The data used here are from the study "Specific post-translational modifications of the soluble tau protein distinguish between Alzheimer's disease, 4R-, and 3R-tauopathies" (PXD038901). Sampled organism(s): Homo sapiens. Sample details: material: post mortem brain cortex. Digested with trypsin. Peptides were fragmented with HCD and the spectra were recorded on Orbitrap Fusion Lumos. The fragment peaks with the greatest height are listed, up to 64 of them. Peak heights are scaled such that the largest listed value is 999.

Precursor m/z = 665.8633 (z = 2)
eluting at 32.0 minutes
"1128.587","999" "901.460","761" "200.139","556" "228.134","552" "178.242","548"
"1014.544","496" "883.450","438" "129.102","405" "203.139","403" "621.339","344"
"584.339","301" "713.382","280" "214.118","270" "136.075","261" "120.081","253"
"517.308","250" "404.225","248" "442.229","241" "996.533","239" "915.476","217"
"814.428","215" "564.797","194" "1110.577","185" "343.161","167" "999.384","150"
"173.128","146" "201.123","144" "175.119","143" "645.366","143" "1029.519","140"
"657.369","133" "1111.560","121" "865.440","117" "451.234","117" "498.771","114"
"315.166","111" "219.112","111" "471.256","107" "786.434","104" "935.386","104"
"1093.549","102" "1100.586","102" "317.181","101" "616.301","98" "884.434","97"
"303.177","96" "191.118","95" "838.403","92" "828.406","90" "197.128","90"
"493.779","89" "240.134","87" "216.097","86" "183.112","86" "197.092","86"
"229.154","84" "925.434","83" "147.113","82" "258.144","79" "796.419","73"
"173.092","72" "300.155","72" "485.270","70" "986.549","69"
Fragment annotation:
- 203.139: y(2) +LA
- 317.181: y(3) +N
- 214.118: b(2) +VN
- 343.161: b(3) +E
- 471.256: b(4) +K
- 584.339: b(5) +I
- 713.382: b(6) +E
- 814.428: b(7) +T
- 901.460: b(8) +S
- 451.234: b(8)++
- 1014.544: b(9) +I
- 1128.587: b(10) +N
- 564.797: b(10)++
- 621.339: b(11)++ +L
- 300.155: y(3)-NH3
- 1100.586: y(10)-NH3
- 197.092: b(2)-NH3
- 796.419: b(7)-H2O
- 883.450: b(8)-H2O
- 884.434: b(8)-NH3
- 442.229: b(8)-H2O++
- 996.533: b(9)-H2O
- 498.771: b(9)-H2O++
- 1110.577: b(10)-H2O
- 1111.560: b(10)-NH3
- 315.166: a(3)
- 786.434: a(7)
- 986.549: a(9)
- 173.128: internal-SI-CO
- 183.112: internal-SI-H2O
- 200.139: internal-IN-CO
- 201.123: internal-SI
- 228.134: internal-IN
- 240.134: internal-EK-H2O
- 258.144: internal-EK
- 485.270: internal-NEKI
First choice: VNEKIETSINLA (confidence 99%)
Modifications: none; Precursor mass error: -1.5 ppm; Bond coverage: 10 of 11; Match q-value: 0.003; Taxon: Homo sapiens; Measured neutral mass: 1329.712 Da